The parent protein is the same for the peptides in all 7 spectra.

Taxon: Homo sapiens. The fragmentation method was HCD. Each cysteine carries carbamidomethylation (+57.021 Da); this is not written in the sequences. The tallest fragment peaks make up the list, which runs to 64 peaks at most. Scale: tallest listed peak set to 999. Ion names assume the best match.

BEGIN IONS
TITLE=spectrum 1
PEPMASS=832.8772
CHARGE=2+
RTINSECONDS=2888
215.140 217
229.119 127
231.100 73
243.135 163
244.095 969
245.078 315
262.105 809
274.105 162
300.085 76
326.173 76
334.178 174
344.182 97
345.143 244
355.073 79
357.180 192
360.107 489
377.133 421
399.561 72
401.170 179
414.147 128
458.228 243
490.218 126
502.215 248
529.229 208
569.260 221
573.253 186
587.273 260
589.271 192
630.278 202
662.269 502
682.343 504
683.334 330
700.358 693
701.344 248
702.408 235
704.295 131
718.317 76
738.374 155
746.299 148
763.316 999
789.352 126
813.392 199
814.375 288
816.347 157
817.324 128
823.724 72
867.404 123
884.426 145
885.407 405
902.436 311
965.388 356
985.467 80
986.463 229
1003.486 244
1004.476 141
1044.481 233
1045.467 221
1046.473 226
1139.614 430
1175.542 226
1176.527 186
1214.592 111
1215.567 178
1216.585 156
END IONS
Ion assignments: 262.105 [y2]; 377.133 [y3]; 490.218 [y4]; 662.269 [y6]; 763.316 [y7]; 965.388 [y9]; 243.135 [b2]; 344.182 [b3]; 587.273 [b5]; 700.358 [b6]; 902.436 [b8]; 1003.486 [b9]; 1175.542 [b11]; 244.095 [y2-H2O]; 245.078 [y2-NH3]; 360.107 [y3-NH3]; 816.347 [y8-H2O]; 817.324 [y8-NH3]; 326.173 [b3-H2O]; 569.260 [b5-H2O]; 682.343 [b6-H2O]; 683.334 [b6-NH3]; 813.392 [b7-H2O]; 814.375 [b7-NH3]; 884.426 [b8-H2O]; 885.407 [b8-NH3]; 985.467 [b9-H2O]; 986.463 [b9-NH3]; 215.140 [a2]; 229.119 [int(DL)]; 231.100 [int(TE)]; 274.105 [int(TGD)]; 345.143 [int(TEN)]; 357.180 [int(ENL)]; 401.170 [int(GDLD)]; 458.228 [int(ITEN)]
Ranked matches:
#1 EITENLMATGDLDQD: 0.99

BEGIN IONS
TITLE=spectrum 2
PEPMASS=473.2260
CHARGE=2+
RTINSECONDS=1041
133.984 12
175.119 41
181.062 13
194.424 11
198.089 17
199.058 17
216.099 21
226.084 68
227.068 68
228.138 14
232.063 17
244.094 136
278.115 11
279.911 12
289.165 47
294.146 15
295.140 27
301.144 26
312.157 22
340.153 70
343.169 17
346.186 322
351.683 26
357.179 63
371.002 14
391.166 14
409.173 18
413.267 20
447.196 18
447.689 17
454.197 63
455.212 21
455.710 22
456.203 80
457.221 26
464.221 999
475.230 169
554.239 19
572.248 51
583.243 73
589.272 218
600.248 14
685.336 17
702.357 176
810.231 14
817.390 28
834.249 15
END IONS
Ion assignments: 175.119 [y1]; 289.165 [y2]; 346.186 [y3]; 475.230 [y4]; 589.272 [y5]; 295.140 [y5++]; 702.357 [y6]; 351.683 [y6++]; 817.390 [y7]; 244.094 [b2]; 357.179 [b3]; 457.221 [y4-H2O]; 572.248 [y5-NH3]; 685.336 [y6-NH3]; 343.169 [y6-NH3++]; 226.084 [b2-H2O]; 227.068 [b2-NH3]; 340.153 [b3-NH3]; 454.197 [b4-NH3]; 583.243 [b5-NH3]; 216.099 [a2]; 464.221 [precursor-H2O++]; 228.138 [int(LN)]
Ranked matches:
#1 QDLNEGNR: 0.99

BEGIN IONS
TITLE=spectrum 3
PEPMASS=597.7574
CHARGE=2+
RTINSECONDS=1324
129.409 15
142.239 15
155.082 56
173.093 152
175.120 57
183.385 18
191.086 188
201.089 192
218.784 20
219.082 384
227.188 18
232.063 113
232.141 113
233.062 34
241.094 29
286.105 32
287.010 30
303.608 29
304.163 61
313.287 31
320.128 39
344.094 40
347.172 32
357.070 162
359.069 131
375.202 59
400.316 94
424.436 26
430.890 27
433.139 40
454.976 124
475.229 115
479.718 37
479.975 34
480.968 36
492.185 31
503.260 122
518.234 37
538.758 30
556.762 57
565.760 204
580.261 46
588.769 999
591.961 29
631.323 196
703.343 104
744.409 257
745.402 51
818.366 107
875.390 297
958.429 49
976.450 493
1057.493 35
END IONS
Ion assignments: 175.120 [y1]; 232.141 [y2]; 347.172 [y3]; 475.229 [y4]; 703.343 [y6]; 818.366 [y7]; 875.390 [y8]; 976.450 [y9]; 219.082 [b2]; 320.128 [b3]; 492.185 [b5]; 958.429 [y9-H2O]; 479.718 [y9-H2O++]; 155.082 [b2-CH4SO]; 191.086 [a2]; 565.760 [precursor-CH4SO++]
Ranked matches:
#1 M[Oxidation]ATGDLDQDGR: 0.90

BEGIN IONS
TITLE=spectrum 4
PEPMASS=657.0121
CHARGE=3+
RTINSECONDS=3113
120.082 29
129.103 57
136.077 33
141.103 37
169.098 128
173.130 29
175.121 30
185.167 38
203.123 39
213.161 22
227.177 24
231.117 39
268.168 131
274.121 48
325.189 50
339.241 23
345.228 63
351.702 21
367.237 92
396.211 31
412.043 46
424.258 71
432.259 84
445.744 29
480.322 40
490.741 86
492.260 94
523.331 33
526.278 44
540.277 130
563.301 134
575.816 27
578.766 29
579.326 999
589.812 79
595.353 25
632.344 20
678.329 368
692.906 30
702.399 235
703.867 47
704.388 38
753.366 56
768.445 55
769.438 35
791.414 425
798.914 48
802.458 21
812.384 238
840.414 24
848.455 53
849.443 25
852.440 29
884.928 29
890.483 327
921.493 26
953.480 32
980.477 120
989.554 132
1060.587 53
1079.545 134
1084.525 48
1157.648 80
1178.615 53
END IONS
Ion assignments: 175.121 [y1]; 345.228 [y3]; 432.259 [y4]; 563.301 [y5]; 678.329 [y6]; 791.414 [y7]; 396.211 [y7++]; 890.483 [y8]; 445.744 [y8++]; 989.554 [y9]; 1060.587 [y10]; 1157.648 [y11]; 579.326 [y11++]; 812.384 [b8]; 980.477 [b10]; 490.741 [b10++]; 1079.545 [b11]; 540.277 [b11++]; 1178.615 [b12]; 589.812 [b12++]; 703.867 [b14++]; 141.103 [int(PA-CO)]; 169.098 [int(PA)]; 185.167 [int(VI-CO)]; 213.161 [int(VI)]; 268.168 [int(VPA)]; 325.189 [int(GVPA)]; 367.237 [int(VPAV)]; 480.322 [int(PAVVI)]; 595.353 [int(PAVVID)]
Ranked matches:
#1 PKGDEEGVPAVVIDMSGLR: 0.99

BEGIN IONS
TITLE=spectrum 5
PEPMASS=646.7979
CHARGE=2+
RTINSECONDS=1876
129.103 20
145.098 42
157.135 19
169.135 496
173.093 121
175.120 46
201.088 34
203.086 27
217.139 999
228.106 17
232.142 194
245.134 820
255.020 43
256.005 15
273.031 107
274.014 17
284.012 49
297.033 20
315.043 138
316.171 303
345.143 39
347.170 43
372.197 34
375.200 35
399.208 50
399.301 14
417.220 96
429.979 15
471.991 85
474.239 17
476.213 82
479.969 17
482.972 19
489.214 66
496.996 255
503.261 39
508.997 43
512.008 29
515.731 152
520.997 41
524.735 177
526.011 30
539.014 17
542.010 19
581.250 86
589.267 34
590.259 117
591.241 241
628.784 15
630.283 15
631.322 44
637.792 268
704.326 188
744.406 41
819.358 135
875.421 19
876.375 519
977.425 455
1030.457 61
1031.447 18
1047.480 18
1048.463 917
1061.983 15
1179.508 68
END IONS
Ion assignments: 175.120 [y1]; 232.142 [y2]; 347.170 [y3]; 476.213 [y4]; 591.241 [y5]; 704.326 [y6]; 819.358 [y7]; 876.375 [y8]; 977.425 [y9]; 489.214 [y9++]; 1048.463 [y10]; 524.735 [y10++]; 1179.508 [y11]; 590.259 [y11++]; 245.134 [b2]; 316.171 [b3]; 417.220 [b4]; 474.239 [b5]; 589.267 [b6]; 1030.457 [y10-H2O]; 515.731 [y10-H2O++]; 581.250 [y11-H2O++]; 399.208 [b4-H2O]; 217.139 [a2]; 637.792 [precursor-H2O++]; 145.098 [int(AT-CO)]; 173.093 [int(AT)]; 203.086 [int(MA)]; 345.143 [int(ATGD)]
Ranked matches:
#1 LMATGDLDQ[Deamidated]DGR: 0.99

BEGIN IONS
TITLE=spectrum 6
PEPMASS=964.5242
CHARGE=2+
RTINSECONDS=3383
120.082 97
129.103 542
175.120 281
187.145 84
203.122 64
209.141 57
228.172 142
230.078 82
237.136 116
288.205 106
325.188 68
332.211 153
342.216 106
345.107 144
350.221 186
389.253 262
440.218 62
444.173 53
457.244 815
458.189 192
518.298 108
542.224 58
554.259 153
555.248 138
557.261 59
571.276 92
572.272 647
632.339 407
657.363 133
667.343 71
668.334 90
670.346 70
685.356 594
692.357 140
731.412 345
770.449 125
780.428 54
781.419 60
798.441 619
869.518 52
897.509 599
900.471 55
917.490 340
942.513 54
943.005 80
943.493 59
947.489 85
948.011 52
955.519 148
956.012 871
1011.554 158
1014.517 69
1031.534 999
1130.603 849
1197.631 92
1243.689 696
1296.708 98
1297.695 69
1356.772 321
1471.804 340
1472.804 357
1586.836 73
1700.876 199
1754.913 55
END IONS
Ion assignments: 175.120 [y1]; 288.205 [y2]; 389.253 [y3]; 518.298 [y4]; 632.339 [y5]; 731.412 [y6]; 917.490 [y7]; 1031.534 [y8]; 1130.603 [y9]; 1243.689 [y10]; 1356.772 [y11]; 1471.804 [y12]; 1586.836 [y13]; 1700.876 [y14]; 900.471 [y15++]; 228.172 [b2]; 342.216 [b3]; 457.244 [b4]; 572.272 [b5]; 685.356 [b6]; 798.441 [b7]; 897.509 [b8]; 1011.554 [b9]; 1197.631 [b10]; 1296.708 [b11]; 1014.517 [y8-NH3]; 325.188 [b3-NH3]; 440.218 [b4-NH3]; 554.259 [b5-H2O]; 555.248 [b5-NH3]; 667.343 [b6-H2O]; 668.334 [b6-NH3]; 780.428 [b7-H2O]; 781.419 [b7-NH3]; 657.363 [a6]; 770.449 [a7]; 869.518 [a8]; 955.519 [precursor-H2O++]; 956.012 [precursor-NH3++]; 230.078 [int(ND)]; 345.107 [int(NDD)]; 444.173 [int(VNDD)]; 458.189 [int(NDDI)]; 1472.804 [y12 iso1]
Ranked matches:
#1 KVNDDIIVNWVNETLR: 0.99

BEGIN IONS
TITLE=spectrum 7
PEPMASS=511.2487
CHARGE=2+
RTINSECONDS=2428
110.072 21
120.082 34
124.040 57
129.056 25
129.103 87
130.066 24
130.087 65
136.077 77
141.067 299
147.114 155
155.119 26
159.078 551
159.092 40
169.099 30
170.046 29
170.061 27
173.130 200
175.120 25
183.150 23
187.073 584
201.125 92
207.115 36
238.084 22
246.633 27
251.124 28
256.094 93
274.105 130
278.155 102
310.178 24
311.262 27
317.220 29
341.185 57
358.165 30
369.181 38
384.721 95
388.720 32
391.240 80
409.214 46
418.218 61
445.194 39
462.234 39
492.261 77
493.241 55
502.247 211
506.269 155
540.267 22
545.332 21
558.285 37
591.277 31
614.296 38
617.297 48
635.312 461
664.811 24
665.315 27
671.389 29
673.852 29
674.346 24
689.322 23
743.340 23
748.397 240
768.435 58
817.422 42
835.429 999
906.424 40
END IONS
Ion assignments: 147.114 [y1]; 278.155 [y2]; 391.240 [y3]; 506.269 [y4]; 635.312 [y5]; 748.397 [y6]; 835.429 [y7]; 418.218 [y7++]; 187.073 [b2]; 274.105 [b3]; 129.103 [y1-H2O]; 130.087 [y1-NH3]; 617.297 [y5-H2O]; 817.422 [y7-H2O]; 409.214 [y7-H2O++]; 256.094 [b3-H2O]; 369.181 [b4-H2O]; 159.078 [a2]; 502.247 [precursor-H2O++]; 173.130 [int(SL-CO)]; 201.125 [int(SL)]; 358.165 [int(LED)]; 445.194 [int(SLED)]
Ranked matches:
#1 GESLEDLMK: 0.99

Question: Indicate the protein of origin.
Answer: Plastin-2 (LCP1, P13796).

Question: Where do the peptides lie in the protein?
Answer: EITENLMATGDLDQD (52-66), LMATGDLDQDGR (57-68), MATGDLDQDGR (58-68), GESLEDLMK (255-263), PKGDEEGVPAVVIDMSGLR (308-326), QDLNEGNR (481-488), KVNDDIIVNWVNETLR (515-530).

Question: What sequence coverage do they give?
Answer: Residue count: 69 covered of 627 total (11%).